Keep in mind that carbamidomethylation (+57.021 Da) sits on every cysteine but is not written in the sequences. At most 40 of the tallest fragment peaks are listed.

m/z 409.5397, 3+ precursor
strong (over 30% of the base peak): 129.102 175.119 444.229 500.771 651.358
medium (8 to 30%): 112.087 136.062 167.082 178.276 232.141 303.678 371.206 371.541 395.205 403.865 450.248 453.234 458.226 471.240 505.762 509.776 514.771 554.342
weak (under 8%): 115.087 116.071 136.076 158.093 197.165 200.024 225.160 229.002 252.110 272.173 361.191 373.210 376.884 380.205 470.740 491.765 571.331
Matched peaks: 112.087 (immonium R-17) | 158.093 (y1-17) | 175.119 (y1) | 225.160 (b2-17) | 303.678 (y4^2) | 361.191 (y5^2) | 376.884 (p-98^3) | 403.865 (p-17^3) | 444.229 (y7-98^2) | 450.248 (y3) | 500.771 (y8-98^2)
Candidates, best first:
1. KLS(ph)PDRFQR (confidence 99%)
Molecular formula: C50H84N17O17P
Calculated monoisotopic mass: 1225.5969 Da
Mass error: +0.3 ppm
Explained intensity: 44%
Bonds covered: 4 of 8
Neutral mass: 1225.597 Da

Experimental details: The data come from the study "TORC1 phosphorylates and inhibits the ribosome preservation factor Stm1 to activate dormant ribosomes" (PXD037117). Species in the dataset: Saccharomyces cerevisiae and Homo sapiens. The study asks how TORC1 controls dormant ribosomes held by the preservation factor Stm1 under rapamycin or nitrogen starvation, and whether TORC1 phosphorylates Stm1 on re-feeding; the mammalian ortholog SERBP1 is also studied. The sample: extract: phosphopeptides (Fe(III)-IMAC enrichment). Note that the instrument was Orbitrap Fusion Lumos.